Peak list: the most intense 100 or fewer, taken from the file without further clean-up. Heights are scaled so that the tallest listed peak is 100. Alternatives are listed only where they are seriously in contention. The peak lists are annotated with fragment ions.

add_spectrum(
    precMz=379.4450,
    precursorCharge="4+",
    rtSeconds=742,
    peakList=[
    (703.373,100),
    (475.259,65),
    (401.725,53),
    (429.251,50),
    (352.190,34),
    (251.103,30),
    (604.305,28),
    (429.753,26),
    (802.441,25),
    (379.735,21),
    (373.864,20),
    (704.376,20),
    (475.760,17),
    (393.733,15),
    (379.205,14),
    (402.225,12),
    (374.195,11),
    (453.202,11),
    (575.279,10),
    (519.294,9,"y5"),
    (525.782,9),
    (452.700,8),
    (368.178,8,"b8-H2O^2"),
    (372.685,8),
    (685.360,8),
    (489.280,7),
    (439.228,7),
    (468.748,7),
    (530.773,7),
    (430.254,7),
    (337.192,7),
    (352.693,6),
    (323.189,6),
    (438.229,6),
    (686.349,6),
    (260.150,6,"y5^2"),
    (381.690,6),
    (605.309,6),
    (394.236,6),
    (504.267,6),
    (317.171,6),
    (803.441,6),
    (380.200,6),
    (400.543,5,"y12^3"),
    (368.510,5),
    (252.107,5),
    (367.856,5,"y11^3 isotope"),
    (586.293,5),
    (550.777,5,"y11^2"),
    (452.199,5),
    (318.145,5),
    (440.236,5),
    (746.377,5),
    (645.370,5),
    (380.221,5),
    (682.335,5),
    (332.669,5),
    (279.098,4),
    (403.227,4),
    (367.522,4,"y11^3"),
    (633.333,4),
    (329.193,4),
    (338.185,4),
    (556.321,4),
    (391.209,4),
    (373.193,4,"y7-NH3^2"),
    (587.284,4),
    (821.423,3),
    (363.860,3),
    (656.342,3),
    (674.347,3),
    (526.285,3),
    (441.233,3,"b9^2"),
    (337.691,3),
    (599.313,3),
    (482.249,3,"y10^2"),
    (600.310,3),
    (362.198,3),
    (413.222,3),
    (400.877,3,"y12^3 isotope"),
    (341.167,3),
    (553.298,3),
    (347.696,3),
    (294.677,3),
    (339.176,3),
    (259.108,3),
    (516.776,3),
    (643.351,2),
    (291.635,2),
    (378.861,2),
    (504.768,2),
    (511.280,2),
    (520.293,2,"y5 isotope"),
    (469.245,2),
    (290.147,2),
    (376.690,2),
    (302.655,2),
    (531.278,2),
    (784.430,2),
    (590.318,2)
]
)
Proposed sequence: DSIVHGSGKDPGFAK 90%
Formula: C66H103N19O22
Monoisotopic mass: 1513.7525 Da
Bond coverage: 5 of 14
Measured neutral mass: 1513.751 Da
Order not shown by the fragments: D1-I3, G6-K9, P11-K15

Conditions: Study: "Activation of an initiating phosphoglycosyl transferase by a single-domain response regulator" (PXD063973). Species of origin: Myxococcus xanthus DK 1622. Sample details: strain: DK1622 background; material: cells. Proteins were subjected to digestion with trypsin. Instrument used: Orbitrap Exploris 480. Fragmentation used: HCD.